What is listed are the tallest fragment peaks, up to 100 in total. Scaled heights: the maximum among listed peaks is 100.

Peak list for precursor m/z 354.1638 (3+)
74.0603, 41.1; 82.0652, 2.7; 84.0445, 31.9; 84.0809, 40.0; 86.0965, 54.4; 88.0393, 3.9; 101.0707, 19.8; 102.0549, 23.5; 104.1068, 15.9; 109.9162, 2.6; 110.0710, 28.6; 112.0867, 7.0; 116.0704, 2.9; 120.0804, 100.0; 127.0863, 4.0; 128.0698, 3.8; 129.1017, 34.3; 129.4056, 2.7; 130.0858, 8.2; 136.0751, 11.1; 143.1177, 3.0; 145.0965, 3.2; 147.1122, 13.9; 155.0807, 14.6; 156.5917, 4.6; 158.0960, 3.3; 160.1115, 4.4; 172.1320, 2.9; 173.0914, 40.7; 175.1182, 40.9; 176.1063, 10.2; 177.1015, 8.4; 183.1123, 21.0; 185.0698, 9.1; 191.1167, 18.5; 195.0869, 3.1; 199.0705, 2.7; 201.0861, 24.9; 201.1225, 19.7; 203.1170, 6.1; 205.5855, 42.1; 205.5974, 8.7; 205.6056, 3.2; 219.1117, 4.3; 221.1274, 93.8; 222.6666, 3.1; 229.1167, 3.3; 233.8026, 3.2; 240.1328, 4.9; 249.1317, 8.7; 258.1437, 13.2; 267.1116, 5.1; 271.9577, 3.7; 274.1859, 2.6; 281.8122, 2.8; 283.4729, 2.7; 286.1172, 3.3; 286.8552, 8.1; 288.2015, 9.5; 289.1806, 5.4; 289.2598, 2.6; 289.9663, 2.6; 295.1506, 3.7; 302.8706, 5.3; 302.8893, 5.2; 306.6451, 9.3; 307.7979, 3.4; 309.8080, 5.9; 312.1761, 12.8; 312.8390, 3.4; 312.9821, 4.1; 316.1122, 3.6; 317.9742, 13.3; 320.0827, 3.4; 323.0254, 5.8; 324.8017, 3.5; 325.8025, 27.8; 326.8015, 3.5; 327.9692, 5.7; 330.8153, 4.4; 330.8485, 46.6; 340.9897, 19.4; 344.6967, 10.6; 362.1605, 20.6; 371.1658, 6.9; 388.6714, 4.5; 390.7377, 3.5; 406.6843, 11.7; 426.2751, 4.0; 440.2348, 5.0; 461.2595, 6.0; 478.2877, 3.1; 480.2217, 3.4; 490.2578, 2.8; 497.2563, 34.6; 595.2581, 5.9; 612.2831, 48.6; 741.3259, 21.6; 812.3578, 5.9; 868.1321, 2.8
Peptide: TFAEDGQHR - secure, 99%
Elemental formula: C44H65N15O16
Theoretical neutral mass: 1059.4734 Da
Explained intensity: 45%
Bonds covered: 8 of 8
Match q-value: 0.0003
Taxon: Mus musculus
Neutral mass: 1059.470 Da
Ions assigned: 120.0804 (Imm-F), 221.1274 (a2), 612.2831 (y5), 74.0603 (a1), 175.1182 (y1), 497.2563 (y4), 84.0445 (Imm-E-H2O), 110.0710 (Imm-H), 102.0549 (Imm-E), 741.3259 (y6), 362.1605 (y6-H2O 2+), 101.0707 (Imm-Q), 312.1761 (y2), 406.6843 (y7 2+), 306.6451 (y5 2+), 249.1317 (y4 2+), 112.0867 (Imm-R-NH3), 371.1658 (y6 2+), 812.3578 (y7), 595.2581 (y5-NH3), 440.2348 (y3), 156.5917 (y2 2+), 88.0393 (Imm-D), 295.1506 (y2-NH3), 316.1122 (int AED), 480.2217 (y8 2+)

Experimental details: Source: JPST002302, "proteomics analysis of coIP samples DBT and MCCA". The sample is from Mus musculus. Proteins were digested with trypsin. MS2 spectra: HCD, acquired on Q Exactive.